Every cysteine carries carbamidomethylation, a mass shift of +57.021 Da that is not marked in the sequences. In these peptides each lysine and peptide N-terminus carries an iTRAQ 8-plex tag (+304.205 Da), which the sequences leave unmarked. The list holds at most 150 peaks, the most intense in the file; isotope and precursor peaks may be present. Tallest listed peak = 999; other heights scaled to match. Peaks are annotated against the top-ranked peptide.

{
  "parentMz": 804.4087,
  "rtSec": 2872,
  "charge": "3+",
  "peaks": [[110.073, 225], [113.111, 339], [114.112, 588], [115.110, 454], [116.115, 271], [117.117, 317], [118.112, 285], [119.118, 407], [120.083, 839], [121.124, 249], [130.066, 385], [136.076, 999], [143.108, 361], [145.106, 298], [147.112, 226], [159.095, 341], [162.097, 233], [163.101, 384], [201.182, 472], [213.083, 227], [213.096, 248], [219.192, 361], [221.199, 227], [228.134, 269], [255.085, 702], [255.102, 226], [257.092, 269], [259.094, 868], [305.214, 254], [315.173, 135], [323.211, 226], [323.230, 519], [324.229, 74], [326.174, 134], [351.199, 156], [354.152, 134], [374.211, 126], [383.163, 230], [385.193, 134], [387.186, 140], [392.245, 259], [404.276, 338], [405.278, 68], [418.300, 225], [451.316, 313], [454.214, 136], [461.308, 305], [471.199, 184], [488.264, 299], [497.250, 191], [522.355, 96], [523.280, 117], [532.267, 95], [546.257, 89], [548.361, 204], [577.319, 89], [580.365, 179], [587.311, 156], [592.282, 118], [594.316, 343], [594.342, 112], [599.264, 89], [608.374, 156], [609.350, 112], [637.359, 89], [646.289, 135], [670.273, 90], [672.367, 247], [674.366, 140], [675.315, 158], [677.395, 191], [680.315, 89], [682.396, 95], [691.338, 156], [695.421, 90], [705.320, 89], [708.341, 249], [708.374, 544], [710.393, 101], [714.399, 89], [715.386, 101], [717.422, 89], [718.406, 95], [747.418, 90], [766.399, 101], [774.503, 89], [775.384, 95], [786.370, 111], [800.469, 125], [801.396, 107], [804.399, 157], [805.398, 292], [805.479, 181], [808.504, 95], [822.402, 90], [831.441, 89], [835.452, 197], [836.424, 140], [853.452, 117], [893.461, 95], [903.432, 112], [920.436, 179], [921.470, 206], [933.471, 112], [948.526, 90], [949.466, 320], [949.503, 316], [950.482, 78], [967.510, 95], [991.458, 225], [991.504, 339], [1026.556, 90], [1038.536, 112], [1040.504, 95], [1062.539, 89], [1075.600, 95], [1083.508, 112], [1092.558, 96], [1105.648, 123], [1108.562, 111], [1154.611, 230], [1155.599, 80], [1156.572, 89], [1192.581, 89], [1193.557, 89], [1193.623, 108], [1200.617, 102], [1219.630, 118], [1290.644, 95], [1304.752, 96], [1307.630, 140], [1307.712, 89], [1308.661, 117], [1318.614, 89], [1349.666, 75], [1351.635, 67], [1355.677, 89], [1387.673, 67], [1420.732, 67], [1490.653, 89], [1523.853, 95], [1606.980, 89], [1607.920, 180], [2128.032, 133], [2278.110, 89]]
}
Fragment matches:
tag reporter: 113.111
tag reporter: 114.112
tag reporter: 115.110
tag reporter: 116.115
tag reporter: 117.117
tag reporter: 118.112
tag reporter: 119.118
immonium Y: 136.076
tag ion: 305.214
y3+: 374.211
b1+: 392.245
y4+: 488.264
b2+: 523.280
b3+: 594.316
y6+: 672.367
b4-NH3+: 691.338
b4+: 708.374
y7+: 835.452
b6-NH3+: 903.432
b6+: 920.436
y8+: 949.503
y10+: 1193.623
b9-H2O+: 1200.617
y11-NH3+: 1290.644
y11+: 1307.630
b10+: 1349.666
y12+: 1420.732
What it could be:
1. SMANPDAINMINYALNQAR (99%)
Modifications: only the fixed ones | Elemental formula: C95[13C]7H167N30[15N]O32S2 | Monoisotopic mass: 2410.2040 Da | Precursor mass error: +0.1 ppm | Explained intensity: 26% | Protein's organism: Arachis hypogaea | Measured neutral mass: 2410.204 Da | Order not shown by the fragments: P5-D6, A14-L15, Q17-R19

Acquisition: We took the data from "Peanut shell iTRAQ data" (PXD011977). This one is from Arachis hypogaea. Experimental condition: run type: fraction series; material: shell; extract: high-pH reversed-phase peptide fraction; itraq channels: mixed treatment conditions. Proteolysis: trypsin. Run on TripleTOF 5600.